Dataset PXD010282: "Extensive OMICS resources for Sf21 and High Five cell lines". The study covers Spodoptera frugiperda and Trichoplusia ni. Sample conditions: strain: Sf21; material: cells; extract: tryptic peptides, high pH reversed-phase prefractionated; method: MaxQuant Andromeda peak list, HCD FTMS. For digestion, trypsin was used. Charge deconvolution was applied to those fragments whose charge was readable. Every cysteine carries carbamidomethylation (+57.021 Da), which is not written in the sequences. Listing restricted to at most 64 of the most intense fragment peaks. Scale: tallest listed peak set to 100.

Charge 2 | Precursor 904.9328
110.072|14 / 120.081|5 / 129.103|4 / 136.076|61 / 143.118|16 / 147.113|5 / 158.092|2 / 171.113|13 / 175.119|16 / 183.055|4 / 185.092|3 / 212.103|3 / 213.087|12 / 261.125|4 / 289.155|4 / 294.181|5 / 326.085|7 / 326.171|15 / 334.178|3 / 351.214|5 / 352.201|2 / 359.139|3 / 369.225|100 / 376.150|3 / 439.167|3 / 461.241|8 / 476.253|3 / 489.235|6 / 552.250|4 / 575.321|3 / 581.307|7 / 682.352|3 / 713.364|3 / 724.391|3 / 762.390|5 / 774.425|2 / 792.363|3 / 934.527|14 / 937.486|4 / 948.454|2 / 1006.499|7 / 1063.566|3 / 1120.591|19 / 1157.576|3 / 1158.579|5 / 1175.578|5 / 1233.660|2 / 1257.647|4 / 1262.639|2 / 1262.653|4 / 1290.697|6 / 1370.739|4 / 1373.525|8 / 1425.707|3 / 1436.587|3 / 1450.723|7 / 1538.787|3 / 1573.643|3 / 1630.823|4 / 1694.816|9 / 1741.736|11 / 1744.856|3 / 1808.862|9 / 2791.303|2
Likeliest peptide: NPM[+15.9949]CGIGEPITSELFK
Chance of being right: 0.99
PTMs: oxidation on M3
Molecular formula: C78H125N19O26S2
Mass error: +1.4 ppm
Intensity explained: 19%
Fragment assignments:
- Imm-F, 120.08
- y(1)-H2O, 129.10
- y(1), 147.11
- b(2), 212.10
- y(2), 294.18
- b(3), 359.14
- y(6), 724.39
- y(8), 934.53
- y(9), 1063.57
- y(10), 1120.59
- y(12), 1290.70
- y(13), 1450.72
- y(15)-CH4SO, 1630.82
- y(15), 1694.82
- prec, 1808.86